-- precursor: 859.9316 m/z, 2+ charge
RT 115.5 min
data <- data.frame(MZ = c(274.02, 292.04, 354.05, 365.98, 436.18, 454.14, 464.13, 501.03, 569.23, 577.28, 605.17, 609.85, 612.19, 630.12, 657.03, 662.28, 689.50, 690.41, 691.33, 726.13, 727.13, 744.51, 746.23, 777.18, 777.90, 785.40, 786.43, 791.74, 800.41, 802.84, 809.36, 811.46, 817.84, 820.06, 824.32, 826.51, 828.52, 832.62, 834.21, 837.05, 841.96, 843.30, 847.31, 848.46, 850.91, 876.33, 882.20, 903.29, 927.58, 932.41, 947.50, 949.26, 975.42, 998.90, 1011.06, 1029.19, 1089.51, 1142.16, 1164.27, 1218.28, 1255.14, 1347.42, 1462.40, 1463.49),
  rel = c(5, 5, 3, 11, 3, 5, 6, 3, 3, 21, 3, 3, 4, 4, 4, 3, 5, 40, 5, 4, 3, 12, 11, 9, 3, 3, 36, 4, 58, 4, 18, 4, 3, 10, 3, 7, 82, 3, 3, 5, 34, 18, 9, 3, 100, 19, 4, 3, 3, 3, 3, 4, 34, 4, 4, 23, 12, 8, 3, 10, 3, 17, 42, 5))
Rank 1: [+229.1629]-SFLIWVNEEDHT
Reliability: 99%
Modifications: a TMT 6/10/11-plex tag on the N-terminus
Chemical formula: C76[13C]4H116N17[15N]O24
Theoretical neutral mass: 1717.8514 Da
Precursor mass error: -1.6 ppm
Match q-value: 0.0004
Neutral mass: 1717.849 Da
Cleavage: one end was not made by the enzyme
Labelled peaks: 501.03 = y4 | 630.12 = y5 | 843.30 = y7 | 1029.19 = y8 | 1142.16 = y9 | 464.13 = b2 | 577.28 = b3 | 690.41 = b4 | 876.33 = b5 | 975.42 = b6 | 1089.51 = b7 | 1218.28 = b8 | 1347.42 = b9 | 1462.40 = b10 | 800.41 = b11++ | 354.05 = y3-H2O | 612.19 = y5-H2O | 726.13 = y6-H2O | 436.18 = a2 | 662.28 = a4 | 947.50 = a6 | 850.91 = p-H2O++ | 691.33 = b4 isotope | 1463.49 = b10 isotope

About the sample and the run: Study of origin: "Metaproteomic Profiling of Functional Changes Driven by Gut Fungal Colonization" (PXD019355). This one is from Mus musculus. Protein cleavage by trypsin. The instrument was Orbitrap Fusion Lumos, and the fragmentation method was CID. Fragment masses are of low resolution, good to about 0.5 m/z.